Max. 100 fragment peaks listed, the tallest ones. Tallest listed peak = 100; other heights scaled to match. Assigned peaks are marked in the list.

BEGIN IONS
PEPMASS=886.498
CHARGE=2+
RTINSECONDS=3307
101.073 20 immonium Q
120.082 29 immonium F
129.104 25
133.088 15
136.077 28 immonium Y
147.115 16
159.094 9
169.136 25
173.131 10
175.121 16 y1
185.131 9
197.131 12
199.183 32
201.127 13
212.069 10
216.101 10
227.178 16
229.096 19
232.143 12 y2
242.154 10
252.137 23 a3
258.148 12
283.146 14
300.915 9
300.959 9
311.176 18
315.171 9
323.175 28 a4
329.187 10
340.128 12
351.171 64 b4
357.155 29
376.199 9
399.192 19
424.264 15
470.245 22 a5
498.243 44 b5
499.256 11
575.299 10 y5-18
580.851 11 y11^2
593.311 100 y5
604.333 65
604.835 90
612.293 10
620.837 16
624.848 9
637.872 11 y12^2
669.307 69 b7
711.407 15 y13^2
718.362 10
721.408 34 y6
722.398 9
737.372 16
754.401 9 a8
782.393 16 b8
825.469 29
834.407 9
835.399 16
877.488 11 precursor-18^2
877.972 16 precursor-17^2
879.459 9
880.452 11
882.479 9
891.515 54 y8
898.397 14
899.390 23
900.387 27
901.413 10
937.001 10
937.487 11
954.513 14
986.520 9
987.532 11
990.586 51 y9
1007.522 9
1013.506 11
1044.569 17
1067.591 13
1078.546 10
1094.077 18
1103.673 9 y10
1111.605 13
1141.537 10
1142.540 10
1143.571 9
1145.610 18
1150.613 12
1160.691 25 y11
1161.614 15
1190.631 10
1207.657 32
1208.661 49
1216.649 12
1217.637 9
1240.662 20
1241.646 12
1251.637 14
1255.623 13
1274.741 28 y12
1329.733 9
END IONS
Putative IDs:
1. [Gln->pyro-Glu]-QPAAFNGIVGLKPTYGR (90%)
Modifications: cyclisation to pyroglutamate on the N-terminus
Chemical formula: C82H126N22O22
Calculated monoisotopic mass: 1770.9417 Da
Intensity explained: 39%
Bonds covered: 10 of 16
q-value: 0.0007
Observed mass: 1770.981 Da

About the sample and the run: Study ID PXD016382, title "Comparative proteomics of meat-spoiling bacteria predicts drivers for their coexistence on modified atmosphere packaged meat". Sample conditions: material: bacterial cells; medium: meat simulation medium; time: exponential growth phase. The protein sample was treated with trypsin for digestion. Spectra were acquired by HCD fragmentation; the instrument was Q Exactive HF-X.